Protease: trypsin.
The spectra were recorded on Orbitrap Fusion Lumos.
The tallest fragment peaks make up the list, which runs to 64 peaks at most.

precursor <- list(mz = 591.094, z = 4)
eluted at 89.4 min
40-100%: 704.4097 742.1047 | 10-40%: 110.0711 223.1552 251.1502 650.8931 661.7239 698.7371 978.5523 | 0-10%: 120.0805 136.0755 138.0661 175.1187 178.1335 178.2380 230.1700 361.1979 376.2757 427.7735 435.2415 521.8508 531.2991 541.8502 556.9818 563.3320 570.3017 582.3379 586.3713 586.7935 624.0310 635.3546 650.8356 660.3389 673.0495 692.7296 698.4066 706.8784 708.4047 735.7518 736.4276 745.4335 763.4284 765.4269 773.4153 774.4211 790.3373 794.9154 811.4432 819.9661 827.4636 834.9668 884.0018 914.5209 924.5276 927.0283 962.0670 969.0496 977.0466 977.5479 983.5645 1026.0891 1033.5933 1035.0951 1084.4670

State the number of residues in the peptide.
Length: 18 residues.

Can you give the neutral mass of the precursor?
The expression (m/z − 1.00728) × 4 evaluates to 2360.347 Da.

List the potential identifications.
  HLQLAIRNDEELNK[+229.1629]LLGR 99%

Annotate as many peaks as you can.
110.0711 [Imm-H]; 175.1187 [y1]; 223.1552 [a2]; 230.1700 [cleaved tag]; 251.1502 [b2]; 361.1979 [b3-H2O]; 521.8508 [y7++]; 531.2991 [b9++]; 563.3320 [b5]; 586.3713 [y8++]; 624.0310 [y14+++]; 635.3546 [b14+++]; 650.8931 [y9++]; 660.3389 [b11++]; 661.7239 [y15+++]; 673.0495 [b15+++]; 704.4097 [y16+++]; 708.4047 [y10++]; 742.1047 [y17+++]; 765.4269 [y11++]; 834.9668 [y12-NH3++]; 927.0283 [y14-NH3++]; 983.5645 [y15-NH3++]